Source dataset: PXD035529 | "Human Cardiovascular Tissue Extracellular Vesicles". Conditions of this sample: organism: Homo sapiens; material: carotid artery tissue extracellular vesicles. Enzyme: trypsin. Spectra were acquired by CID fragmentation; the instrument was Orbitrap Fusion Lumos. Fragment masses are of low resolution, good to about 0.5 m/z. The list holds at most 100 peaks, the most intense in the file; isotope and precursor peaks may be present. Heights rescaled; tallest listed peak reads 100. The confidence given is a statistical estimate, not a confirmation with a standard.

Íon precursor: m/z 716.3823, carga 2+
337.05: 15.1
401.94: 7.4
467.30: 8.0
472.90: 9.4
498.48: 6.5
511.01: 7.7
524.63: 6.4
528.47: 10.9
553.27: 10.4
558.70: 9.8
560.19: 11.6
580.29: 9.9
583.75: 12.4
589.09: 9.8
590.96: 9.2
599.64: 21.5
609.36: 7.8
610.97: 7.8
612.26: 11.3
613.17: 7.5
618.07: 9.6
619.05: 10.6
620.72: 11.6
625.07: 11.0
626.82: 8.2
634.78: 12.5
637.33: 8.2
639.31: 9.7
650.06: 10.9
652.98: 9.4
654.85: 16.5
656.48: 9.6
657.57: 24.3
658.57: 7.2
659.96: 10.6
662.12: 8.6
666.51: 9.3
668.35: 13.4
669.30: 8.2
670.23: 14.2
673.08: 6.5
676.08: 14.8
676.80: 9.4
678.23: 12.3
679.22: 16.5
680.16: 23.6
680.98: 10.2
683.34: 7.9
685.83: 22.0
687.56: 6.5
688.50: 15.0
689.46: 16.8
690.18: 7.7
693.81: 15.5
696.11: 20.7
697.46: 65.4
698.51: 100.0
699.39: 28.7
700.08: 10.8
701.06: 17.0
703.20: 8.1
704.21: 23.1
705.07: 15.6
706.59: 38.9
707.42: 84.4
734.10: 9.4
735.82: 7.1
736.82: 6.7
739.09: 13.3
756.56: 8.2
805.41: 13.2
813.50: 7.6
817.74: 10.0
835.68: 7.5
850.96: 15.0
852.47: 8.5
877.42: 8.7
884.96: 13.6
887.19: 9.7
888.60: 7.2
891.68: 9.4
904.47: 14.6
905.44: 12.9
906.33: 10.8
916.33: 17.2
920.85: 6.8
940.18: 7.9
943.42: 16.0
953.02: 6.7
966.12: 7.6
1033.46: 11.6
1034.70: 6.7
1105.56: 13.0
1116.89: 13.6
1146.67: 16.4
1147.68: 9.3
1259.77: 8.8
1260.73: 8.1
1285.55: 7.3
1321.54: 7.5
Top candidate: VWLEVEPVGM[Dioxidation]LK
Conf.: 0.35
Runners-up: none
Matched peaks:
m/z 707.42: parent-H2O++
m/z 1146.67: y10+
m/z 904.47: y8+
m/z 805.41: y7+
m/z 1033.46: y9+
m/z 528.47: b4+
m/z 1147.68: y10+ iso1
m/z 756.56: b6+
m/z 609.36: b5-H2O+
m/z 1285.55: b11+